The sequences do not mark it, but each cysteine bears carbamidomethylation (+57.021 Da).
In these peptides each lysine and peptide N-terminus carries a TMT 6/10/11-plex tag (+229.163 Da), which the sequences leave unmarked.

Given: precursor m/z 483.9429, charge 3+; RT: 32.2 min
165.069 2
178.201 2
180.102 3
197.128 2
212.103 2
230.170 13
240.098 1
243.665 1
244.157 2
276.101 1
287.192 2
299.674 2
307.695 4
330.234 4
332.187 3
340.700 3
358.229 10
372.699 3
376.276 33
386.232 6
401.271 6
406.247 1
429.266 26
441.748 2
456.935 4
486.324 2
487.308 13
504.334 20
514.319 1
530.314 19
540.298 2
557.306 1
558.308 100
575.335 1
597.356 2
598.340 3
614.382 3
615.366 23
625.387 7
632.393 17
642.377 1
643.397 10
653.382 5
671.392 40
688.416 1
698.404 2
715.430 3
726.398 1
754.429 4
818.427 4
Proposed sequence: GAAELM[+15.9949]QQK - 99%
Mods: oxidation on M6 | Error: +0.4 ppm | Intensity explained: 85% | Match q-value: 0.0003 | Precursor neutral mass: 1448.807 Da | Residues the ladder does not order: none
Matched peaks:
376.276: y1
504.334: y2
632.393: y3
287.192: b1
358.229: b2
429.266: b3
558.308: b4
671.392: b5
818.427: b6
486.324: y2-H2O
487.308: y2-NH3
244.157: y2-NH3 2+
614.382: y3-H2O
615.366: y3-NH3
715.430: y4-CH4SO
540.298: b4-H2O
653.382: b5-H2O
754.429: b6-CH4SO
330.234: a2
401.271: a3
530.314: a4
643.397: a5
276.101: M[+15.9949]Q internal
230.170: whole tag

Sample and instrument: Sample from Mus musculus. Sample details: run type: fraction series; material: liver; genotype: Hlcs floxed; time: 24 h fasted; tmt mix: eGFP-injected control and iCre-injected Hlcs liver knockout; fraction: 14. Protease: trypsin. Tandem mass spectra were obtained on Orbitrap Fusion Lumos by means of HCD fragmentation.